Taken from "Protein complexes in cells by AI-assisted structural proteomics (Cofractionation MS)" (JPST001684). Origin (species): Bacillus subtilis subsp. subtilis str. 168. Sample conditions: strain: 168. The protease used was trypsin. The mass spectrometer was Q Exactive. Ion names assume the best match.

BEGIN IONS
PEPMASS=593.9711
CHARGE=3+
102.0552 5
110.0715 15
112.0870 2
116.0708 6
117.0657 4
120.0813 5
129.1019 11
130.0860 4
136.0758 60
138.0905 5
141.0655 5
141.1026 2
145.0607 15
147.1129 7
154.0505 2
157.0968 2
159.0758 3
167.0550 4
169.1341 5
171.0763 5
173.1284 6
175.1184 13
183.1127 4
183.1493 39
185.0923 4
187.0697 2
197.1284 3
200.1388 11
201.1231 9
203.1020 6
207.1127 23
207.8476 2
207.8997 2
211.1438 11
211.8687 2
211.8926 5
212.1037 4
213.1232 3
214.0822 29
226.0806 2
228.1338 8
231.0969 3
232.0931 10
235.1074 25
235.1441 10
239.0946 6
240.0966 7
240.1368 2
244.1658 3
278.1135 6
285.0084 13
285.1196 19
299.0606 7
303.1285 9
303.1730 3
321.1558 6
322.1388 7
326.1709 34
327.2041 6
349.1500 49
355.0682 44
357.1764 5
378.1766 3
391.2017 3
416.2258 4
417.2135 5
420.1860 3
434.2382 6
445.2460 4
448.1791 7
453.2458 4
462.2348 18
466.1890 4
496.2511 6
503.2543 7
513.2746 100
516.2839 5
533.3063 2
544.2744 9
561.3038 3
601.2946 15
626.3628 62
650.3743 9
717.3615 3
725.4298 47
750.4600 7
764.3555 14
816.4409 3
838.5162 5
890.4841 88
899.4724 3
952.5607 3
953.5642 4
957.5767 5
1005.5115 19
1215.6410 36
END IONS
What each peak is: 175.1184 -> y1+ +R, 303.1730 -> y2+ +Q, 650.3743 -> y5+ +HPI, 890.4841 -> y7+ +PE[+14.0157], 1005.5115 -> y8+ +D, 503.2543 -> y8++, 1215.6410 -> y10+ +PI, 145.0607 -> b2+ +SG, 232.0931 -> b3+ +S, 303.1285 -> b4+ +A, 466.1890 -> b5+ +Y, 214.0822 -> b3-H2O+, 285.1196 -> b4-H2O+, 448.1791 -> b5-H2O+, 117.0657 -> a2+, 322.1388 -> int. SAY, 326.1709 -> int. PID, 378.1766 -> int. PE[+14.0157]H, 110.0715 -> imm(H), 112.0870 -> imm(R-NH3), 136.0758 -> imm(Y)
Candidate peptides:
#1 SGSAYVPIDPE[+14.0157]HPIQR, 0.85
Modified residues: methylation on E11
Molecular formula: C79H122N22O25
Precursor mass error: -2.1 ppm
Intensity explained: 34%
Backbone bonds with an ion: 10 of 15
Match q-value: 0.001
Protein: Surfactin synthase subunit 1 (srfAA, P27206)
Position in protein: 1578-1593
Taxon: Bacillus subtilis
Observed mass: 1778.891 Da
Order taken from the database: S1-G2, P7-I8, P10-E11, H12-I14